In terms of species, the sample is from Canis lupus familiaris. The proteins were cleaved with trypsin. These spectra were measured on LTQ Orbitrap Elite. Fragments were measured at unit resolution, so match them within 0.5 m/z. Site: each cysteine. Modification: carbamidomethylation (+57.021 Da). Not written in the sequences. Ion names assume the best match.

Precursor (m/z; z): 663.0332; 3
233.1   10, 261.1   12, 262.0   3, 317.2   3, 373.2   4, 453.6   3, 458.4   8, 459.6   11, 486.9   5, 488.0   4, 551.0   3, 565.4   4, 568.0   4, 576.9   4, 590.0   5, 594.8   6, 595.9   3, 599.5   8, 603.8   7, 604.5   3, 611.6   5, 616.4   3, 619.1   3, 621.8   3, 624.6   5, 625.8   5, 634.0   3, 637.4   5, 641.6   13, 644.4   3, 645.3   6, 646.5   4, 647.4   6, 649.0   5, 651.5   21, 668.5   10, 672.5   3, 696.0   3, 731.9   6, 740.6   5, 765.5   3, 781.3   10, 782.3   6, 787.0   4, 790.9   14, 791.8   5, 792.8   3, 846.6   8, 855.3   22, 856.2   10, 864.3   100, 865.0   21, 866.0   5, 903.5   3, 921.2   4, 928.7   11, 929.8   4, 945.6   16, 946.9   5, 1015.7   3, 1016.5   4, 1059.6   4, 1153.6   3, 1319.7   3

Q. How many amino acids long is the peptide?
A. The peptide has 17 residues.

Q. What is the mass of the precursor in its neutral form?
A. Multiplying (m/z − 1.00728) by 3 gives a neutral mass of 1986.078 Da.

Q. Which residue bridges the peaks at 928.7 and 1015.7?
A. The gap amounts to 87.0; the matching residue is serine (S) at residue mass 87.0.

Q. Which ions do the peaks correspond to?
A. y4 at 458.4 | y6 +PL at 668.5 | y8 +FL at 928.7 | y9 +S at 1015.7 | y10++ +H at 576.9 | y14++ at 790.9 | y15++ +F at 864.3 | y16++ +Y at 945.6 | b2 +PY at 261.1 | b5 +FTQ at 637.4 | b8++ +TPH at 486.9 | b9 +S at 1059.6 | b11 +FL at 1319.7 | b13++ +PL at 765.5 | b16++ +PTI at 921.2 | a2 at 233.1 | y6-NH3 or b11-H2O++ at 651.5 | y8 M+1 at 929.8

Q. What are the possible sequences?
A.
1) PYFTQTPHSFLPLPTIK [very strong, 99%]

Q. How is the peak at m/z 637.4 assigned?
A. m/z: 637.4 | Ion: b5 | Description: the first 5 residues (PYFTQ), charge 1+